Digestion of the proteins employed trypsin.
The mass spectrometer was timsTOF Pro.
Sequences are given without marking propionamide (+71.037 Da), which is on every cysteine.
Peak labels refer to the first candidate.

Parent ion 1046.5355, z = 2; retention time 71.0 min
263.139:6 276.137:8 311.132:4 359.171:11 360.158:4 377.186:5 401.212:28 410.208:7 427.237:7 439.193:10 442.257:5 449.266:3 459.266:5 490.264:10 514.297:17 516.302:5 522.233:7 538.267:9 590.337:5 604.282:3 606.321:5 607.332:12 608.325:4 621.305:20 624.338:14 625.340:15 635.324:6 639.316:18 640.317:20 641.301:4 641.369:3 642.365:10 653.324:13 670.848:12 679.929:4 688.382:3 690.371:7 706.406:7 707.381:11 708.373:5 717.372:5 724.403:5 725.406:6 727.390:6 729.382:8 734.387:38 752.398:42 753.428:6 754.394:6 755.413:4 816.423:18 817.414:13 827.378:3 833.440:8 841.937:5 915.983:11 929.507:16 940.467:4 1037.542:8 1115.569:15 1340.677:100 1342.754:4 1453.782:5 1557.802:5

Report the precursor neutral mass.
Neutral mass: 2091.056 Da; formula: (m/z − 1.00728) × 2.

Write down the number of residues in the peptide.
18 residues long.

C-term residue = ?
Arginine, i.e. R.

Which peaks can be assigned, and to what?
401.212 is y3 | 514.297 is y4 | 642.365 is y5 | 729.382 is y6 | 816.423 is y7 | 929.507 is y8 | 1115.569 is y10 | 1340.677 is y12 | 670.848 is y12²⁺ | 1453.782 is y13 | 727.390 is y13²⁺ | 841.937 is y15²⁺ | 263.139 is b2 | 410.208 is b3 | 538.267 is b4 | 639.316 is b5 | 752.398 is b6 | 624.338 is y5-H2O | 625.340 is y5-NH3 | 833.440 is y15-NH3²⁺ | 621.305 is b5-H2O | 734.387 is b6-H2O | 724.403 is a6 | 1037.542 is precursor-H2O²⁺ | 276.137 is internal-FQ | 359.171 is internal-FQT-H2O | 377.186 is internal-FQT | 490.264 is internal-FQTL

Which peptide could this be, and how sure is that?
VYFQTLPQGELSSQLPER (prob. 99%)

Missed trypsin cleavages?
No missed sites.

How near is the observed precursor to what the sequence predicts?
The calculated m/z equals 1046.5391; accordingly, the error equals -3.5 ppm.

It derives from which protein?
Ephrin type-B receptor 6 (EPHB6, O15197), residues 575 to 592.